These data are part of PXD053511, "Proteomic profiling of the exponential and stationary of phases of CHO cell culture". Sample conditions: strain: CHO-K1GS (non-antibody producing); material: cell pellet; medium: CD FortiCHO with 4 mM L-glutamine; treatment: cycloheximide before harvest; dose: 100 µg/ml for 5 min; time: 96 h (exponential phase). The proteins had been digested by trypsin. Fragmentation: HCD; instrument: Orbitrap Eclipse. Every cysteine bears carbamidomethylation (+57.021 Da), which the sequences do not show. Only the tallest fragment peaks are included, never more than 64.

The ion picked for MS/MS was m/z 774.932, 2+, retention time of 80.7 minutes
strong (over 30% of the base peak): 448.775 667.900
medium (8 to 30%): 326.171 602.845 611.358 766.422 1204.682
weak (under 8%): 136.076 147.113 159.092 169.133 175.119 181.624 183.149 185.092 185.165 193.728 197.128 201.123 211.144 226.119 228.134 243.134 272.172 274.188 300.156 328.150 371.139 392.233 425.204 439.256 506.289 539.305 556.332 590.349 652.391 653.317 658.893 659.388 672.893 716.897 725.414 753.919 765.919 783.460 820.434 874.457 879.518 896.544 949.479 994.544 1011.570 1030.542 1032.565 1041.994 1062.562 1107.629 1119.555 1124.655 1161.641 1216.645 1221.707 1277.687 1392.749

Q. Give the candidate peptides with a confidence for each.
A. [Acetyl]-GDLPLDINIQRPR [confident, 99%]

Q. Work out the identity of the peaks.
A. y(1)+ = 175.119, int(LP-CO) = 183.149, int(LP) = 211.144, int(IN) = 228.134, y(2)+ = 272.172, a(3)+ = 300.156, int(DLP) = 326.171, b(3)+ = 328.150, y(6)++ = 392.233, b(4)+ = 425.204, int(DLPL) = 439.256, y(7)++ = 448.775, y(8)++ = 506.289, y(4)-NH3+ = 539.305, y(4)+ = 556.332, y(10)-NH3++ = 602.845, y(10)++ = 611.358, y(5)-NH3+ = 652.391, b(6)+ = 653.317, y(11)-H2O++ = 658.893, y(11)-NH3++ = 659.388, y(11)++ = 667.900, y(12)-NH3++ = 716.897, y(12)++ = 725.414, precursor-H2O++ = 765.919, precursor-NH3++ = 766.422, y(6)+ = 783.460, y(7)-NH3+ = 879.518, y(7)+ = 896.544, y(8)-NH3+ = 994.544, y(8)+ = 1011.570, y(9)-NH3+ = 1107.629, y(9)+ = 1124.655, y(10)-NH3+ = 1204.682, y(10)+ = 1221.707, b(11)+ = 1277.687

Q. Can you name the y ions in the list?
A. y1, y2, y4, y6, y7, y8, y9, y10, y11 and y12.

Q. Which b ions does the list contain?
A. b3, b4, b6 and b11.

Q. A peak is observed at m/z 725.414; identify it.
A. m/z 725.414, ion y(12)++, the last 12 residues (DLPLDINIQRPR), charge 2+.

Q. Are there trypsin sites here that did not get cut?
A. Zero.